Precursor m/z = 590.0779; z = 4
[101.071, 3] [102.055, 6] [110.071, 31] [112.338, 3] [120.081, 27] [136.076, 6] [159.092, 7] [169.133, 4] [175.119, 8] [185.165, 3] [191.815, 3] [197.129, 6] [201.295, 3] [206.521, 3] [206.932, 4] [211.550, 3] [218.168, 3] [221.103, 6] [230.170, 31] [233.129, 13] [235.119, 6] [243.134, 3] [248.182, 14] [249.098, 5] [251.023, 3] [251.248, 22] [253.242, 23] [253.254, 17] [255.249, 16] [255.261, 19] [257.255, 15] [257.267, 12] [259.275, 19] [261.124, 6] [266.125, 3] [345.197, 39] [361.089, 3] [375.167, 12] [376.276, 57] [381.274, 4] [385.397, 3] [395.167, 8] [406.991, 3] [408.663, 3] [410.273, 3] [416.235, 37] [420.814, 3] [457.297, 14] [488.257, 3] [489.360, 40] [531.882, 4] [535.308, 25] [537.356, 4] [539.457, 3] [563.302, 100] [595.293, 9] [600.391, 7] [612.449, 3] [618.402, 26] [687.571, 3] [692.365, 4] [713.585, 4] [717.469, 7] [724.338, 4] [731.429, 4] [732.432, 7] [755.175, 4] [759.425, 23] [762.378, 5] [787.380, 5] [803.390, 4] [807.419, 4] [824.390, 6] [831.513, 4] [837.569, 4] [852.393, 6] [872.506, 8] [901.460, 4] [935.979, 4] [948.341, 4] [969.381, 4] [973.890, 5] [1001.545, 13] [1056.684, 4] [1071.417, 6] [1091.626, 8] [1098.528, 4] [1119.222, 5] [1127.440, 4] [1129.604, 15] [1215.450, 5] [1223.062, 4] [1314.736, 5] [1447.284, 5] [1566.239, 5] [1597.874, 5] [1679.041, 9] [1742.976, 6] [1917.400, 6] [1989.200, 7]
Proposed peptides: {"(tmt)-N(deam)AFPVIEQHPYNVEIK(tmt)": "99%"}
PTMs: a TMT 6/10/11-plex tag on the N-terminus, deamidation on N1 and a TMT 6/10/11-plex tag on K16
Formula: C104[13C]8H171N23[15N]2O30
Calculated monoisotopic mass: 2356.2833 Da
Precursor mass error: -0.3 ppm
Matched intensity: 57%
Cleavages seen: 13 of 15
Protein: Vitellogenin (MGAL_10B083961, A0A8B6F3S5)
Neutral mass: 2356.282 Da
Residues whose order the peaks leave open: P4-V5, P10-Y11
Interpreted peaks: 101.071 immonium Q, 102.055 immonium E, 110.071 immonium H, 120.081 immonium F, 136.076 immonium Y, 169.133 internal PV-CO, 197.129 internal PV, 230.170 whole tag, 233.129 internal PY-CO, 235.119 internal HP, 243.134 internal IE, 261.124 internal PY, 266.125 internal QH, 345.197 b1, 375.167 internal PYN, 376.276 y1, 395.167 internal EQH, 416.235 b2, 489.360 y2, 535.308 a3, 563.302 b3, 600.391 y3-H2O, 618.402 y3, 717.469 y4, 731.429 a5, 759.425 b5, 831.513 y5, 872.506 b6, 1001.545 b7, 1091.626 y7, 1129.604 b8

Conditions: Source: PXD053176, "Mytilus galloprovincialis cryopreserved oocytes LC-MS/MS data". The specimen is from Mytilus galloprovincialis. Digest: trypsin. The mass spectrometer used for acquisition was LTQ Orbitrap Elite.